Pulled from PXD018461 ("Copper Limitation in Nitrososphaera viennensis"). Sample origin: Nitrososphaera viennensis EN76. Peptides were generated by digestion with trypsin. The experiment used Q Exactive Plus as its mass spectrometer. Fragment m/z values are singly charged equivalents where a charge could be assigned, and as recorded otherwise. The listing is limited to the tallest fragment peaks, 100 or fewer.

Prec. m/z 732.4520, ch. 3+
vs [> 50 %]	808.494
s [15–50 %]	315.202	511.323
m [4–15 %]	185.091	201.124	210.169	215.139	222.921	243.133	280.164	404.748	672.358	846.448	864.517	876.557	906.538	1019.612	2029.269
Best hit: IEPPKDLLIVVAVPSIPVPAK
Estimated confidence: strong, 90%
Modified residues: none | Calculated monoisotopic mass: 2194.3341 Da | Mass error: +0.0 ppm | Share of listed intensity explained: 79% | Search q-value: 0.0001 | From protein: Homoserine kinase (thrB, A0A060HNB0) | Position in protein: 184-204
Explained peaks: 185.091 is int(PS); 201.124 is y2-NH3; 215.139 is a2; 243.133 is b2; 315.202 is y3; 404.748 is y8++; 511.323 is y5; 808.494 is y8; 906.538 is b8; 1019.612 is b9